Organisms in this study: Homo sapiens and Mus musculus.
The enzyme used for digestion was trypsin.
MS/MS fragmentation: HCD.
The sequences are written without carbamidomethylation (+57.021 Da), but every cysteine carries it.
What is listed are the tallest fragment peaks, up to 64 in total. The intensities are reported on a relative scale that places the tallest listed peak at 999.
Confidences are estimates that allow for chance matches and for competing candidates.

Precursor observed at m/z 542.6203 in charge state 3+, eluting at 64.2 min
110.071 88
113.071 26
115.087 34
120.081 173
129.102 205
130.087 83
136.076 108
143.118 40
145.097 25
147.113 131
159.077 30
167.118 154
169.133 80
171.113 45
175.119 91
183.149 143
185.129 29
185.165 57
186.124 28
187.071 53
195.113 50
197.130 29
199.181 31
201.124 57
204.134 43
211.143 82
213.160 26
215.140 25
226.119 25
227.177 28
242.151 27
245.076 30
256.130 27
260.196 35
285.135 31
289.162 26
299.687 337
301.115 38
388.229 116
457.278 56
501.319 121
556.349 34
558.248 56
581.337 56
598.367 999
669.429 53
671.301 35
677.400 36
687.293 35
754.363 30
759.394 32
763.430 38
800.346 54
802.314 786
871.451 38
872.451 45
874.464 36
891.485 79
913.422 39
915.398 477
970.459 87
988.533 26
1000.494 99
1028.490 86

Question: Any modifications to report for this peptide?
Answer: Yes: acetylation on the N-terminus.

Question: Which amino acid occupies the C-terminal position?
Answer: Arginine, written R.

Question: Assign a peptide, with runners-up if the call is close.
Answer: (+42.01)-GNRGMEDLIPLVNR (confidence 99%)

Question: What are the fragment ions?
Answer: y1 (175.119) | internal-IP-CO (183.149) | internal-LV-CO (185.165) | internal-LI-CO (199.181) | internal-IP (211.143) | internal-LV (213.160) | internal-LI (227.177) | internal-ED (245.076) | y2 (289.162) | y5^2 (299.687) | y3 (388.229) | y4 (501.319) | b5 (558.248) | y5-NH3 (581.337) | y5 (598.367) | b6 (687.293) | b7 (802.314) | b8 (915.398) | a9 (1000.494) | b9 (1028.490)

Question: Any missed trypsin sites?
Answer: Yes, 1: after R3.

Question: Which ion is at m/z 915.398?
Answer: m/z 915.398 is identified as b8, representing the first 8 residues (GNRGMEDL), charge 1+.